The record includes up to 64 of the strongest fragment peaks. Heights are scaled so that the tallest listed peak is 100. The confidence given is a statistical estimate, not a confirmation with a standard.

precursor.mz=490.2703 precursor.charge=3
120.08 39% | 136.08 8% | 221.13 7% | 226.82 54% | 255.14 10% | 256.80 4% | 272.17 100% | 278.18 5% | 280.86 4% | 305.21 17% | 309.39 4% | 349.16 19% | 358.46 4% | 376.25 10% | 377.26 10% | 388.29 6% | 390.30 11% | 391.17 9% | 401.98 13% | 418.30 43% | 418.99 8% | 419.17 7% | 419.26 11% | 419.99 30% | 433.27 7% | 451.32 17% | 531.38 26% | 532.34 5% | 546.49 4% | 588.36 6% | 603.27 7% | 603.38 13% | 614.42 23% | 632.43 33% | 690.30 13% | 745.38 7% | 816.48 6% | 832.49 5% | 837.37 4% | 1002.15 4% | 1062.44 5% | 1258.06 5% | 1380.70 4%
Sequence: [+304.2071]-ILTFSSEDPR
ID confidence: leaning, 75%
Other possibilities: [+304.2071]-LLTFSSEDPR [doubtful, 20%]
Mass alone cannot separate the I and L versions.
Measured neutral mass: 1467.789 Da
Fragment annotation (top candidate): 120.08: immonium F | 255.14: y2-NH3 | 272.17: y2 | 305.21: whole tag | 390.30: a1 | 418.30: b1 | 531.38: b2 | 603.27: y5 | 614.42: b3-H2O | 632.43: b3 | 690.30: y6 | 837.37: y7

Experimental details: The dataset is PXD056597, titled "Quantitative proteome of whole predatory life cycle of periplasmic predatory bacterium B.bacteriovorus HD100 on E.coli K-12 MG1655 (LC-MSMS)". The sample analysed here came from Bdellovibrio bacteriovorus HD100. Experimental condition: strain: HD100 and K-12 MG1655; material: cell pellet; genotype: wild type; medium: Ca/HEPES buffer. Protein cleavage by trypsin. Note that the instrument was Orbitrap Fusion Lumos.